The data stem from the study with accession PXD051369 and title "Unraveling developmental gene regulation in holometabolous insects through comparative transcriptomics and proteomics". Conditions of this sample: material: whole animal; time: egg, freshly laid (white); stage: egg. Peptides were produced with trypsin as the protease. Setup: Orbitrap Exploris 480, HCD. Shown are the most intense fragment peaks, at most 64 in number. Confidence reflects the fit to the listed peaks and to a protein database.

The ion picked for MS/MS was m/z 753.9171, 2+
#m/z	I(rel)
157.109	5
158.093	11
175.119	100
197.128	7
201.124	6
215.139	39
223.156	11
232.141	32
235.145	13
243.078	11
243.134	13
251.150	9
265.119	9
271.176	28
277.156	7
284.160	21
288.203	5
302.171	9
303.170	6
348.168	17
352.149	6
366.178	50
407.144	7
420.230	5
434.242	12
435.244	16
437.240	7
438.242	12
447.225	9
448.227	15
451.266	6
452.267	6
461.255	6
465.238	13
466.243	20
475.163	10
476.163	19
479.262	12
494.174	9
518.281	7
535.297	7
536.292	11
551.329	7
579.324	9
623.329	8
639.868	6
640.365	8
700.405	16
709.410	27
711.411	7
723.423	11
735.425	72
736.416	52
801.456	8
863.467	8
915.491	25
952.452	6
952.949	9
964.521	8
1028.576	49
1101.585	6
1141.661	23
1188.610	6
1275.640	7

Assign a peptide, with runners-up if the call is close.
  EVHIINTSPLVER | confident, 99%

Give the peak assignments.
ion	m/z
y1-18	157.11
y1-17	158.09
y1	175.12
a2	201.12
b3-18	348.17
b3	366.18
a4	451.27
b4-18	461.26
b4	479.26
y11^2+	639.87
y11^2+ isotope	640.37
y6	700.41
y7	801.46
y8	915.49
y9	1028.58
y10	1141.66